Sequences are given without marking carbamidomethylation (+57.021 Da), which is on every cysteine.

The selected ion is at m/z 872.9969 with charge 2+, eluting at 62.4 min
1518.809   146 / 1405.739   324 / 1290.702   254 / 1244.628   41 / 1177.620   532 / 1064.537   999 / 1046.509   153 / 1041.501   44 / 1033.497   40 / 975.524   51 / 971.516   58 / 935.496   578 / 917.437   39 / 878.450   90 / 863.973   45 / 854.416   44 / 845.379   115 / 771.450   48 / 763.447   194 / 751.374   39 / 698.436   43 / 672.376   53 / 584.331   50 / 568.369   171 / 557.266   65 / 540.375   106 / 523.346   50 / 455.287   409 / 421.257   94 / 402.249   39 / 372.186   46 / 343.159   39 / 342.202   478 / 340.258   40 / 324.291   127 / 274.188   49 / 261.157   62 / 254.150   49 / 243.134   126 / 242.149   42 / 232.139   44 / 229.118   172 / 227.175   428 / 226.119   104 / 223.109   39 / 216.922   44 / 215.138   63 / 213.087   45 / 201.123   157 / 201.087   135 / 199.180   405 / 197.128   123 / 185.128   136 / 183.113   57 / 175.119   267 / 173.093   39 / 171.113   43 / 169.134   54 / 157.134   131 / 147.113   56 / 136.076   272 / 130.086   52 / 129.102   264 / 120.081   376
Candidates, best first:
#1 LLLDLIEGDQTLFVR (confidence 99%)
Modified residues: none; Formula: C80H133N19O24; Calculated mass: 1743.9771 Da; Precursor error: +1.2 ppm; Bond coverage: 10 of 14; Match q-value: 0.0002; Measured neutral mass: 1743.979 Da; Stretches of unproven order: G8-D9, Q10-L12
Fragment matches: 120.081 immonium F; 175.119 y1; 197.128 TL-H2O internal; 199.180 a2; 201.123 LD-CO internal; 215.138 TL internal; 227.175 b2; 229.118 LD internal; 243.134 IE internal; 274.188 y2; 340.258 b3; 342.202 LLD internal; 421.257 y3; 455.287 b4; 540.375 a5; 568.369 b5; 763.447 y6; 935.496 y8; 1064.537 y9; 1177.620 y10; 1290.702 y11; 1405.739 y12; 1518.809 y13

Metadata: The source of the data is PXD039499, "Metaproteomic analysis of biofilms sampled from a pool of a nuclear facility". Conditions of this sample: organism: biofilm bacterial community (Sphingomonas, Caulobacter, Acidovorax); material: biofilm scraped from pool wall; setting: storage pool for radioactive materials in a nuclear facility. Enzymatic digestion was performed using trypsin. Acquired on Q Exactive HF.